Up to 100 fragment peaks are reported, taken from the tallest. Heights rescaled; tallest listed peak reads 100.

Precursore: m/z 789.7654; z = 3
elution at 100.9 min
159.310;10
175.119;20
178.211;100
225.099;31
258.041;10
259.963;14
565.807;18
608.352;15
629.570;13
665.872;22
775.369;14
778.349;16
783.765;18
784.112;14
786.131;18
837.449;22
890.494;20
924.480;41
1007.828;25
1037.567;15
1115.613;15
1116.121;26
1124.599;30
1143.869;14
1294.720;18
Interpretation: HSALRPVPSQGLSLSISDSFIR
How sure: highly likely
Also possible: -
PTMs: none
Elemental formula: C104H171N31O32
Monoisotopic mass: 2366.2706 Da
Error: +1.6 ppm
Explained intensity: 46%
Backbone bonds with an ion: 8 of 21
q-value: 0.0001
Precursor neutral mass: 2366.274 Da
Stretches of unproven order: A3-G11, I16-I21
What each peak is: y1 at 175.119, b2 at 225.099, b11^2 at 565.807, b13^2 at 665.872, p-H2O^3 at 783.765, y7 at 837.449, y8 at 924.480, y9 at 1037.567, y21^2 at 1115.613, y21^2 isotope at 1116.121, y10 at 1124.599

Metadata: Taxon: Macaca mulatta. Sample details: material: depleted plasma; health: cortical injury of primary motor cortex; time: 14 days after injury (before second infusion). Digestion enzyme: trypsin. Mass spectrometer: Orbitrap Fusion Lumos. Fragmentation method: HCD.